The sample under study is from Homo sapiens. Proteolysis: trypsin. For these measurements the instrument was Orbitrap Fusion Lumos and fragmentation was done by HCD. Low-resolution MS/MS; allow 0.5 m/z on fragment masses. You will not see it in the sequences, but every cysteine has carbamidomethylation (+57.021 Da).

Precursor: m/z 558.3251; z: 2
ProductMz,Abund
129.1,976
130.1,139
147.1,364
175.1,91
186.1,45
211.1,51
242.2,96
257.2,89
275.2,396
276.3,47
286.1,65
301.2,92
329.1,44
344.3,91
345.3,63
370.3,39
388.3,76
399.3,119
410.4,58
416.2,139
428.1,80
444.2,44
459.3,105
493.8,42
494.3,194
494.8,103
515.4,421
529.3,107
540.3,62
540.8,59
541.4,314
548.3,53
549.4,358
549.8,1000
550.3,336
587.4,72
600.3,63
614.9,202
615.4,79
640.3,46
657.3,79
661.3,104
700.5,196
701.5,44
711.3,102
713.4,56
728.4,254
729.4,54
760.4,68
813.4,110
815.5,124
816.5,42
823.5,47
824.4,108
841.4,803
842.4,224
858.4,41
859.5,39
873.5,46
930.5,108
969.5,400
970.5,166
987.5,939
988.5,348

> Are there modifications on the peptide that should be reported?
No modification to report.

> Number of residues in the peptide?
Residue count: 11.

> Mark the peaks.
b2 129.1
y9 987.5
b9 841.4
b10 969.5
y2 275.2
y1 147.1
precursor-H2O++ 549.4
y9 iso1 988.5
b8 728.4
b9 iso1 842.4
y9++ 494.3
a9 813.4
b9-NH3 824.4
b6 529.3
y4 459.3
b8-NH3 711.3
y2-H2O 257.2
b7 657.3
y3 388.3
y5 587.4
b8 iso1 729.4
b9-H2O 823.5
b7-NH3 640.3
a5 444.2
y8 858.4
y3-H2O 370.3

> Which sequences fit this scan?
1. GAEITGKAIQK, highly likely
2. KQRESVLQK, less likely

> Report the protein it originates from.
Spartin (SPART, Q8N0X7), residues 441 to 451.

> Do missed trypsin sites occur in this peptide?
1 (after K7).

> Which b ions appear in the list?
b2, b6, b7, b8, b9 and b10.

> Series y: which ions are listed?
y1, y2, y3, y4, y5, y8 and y9.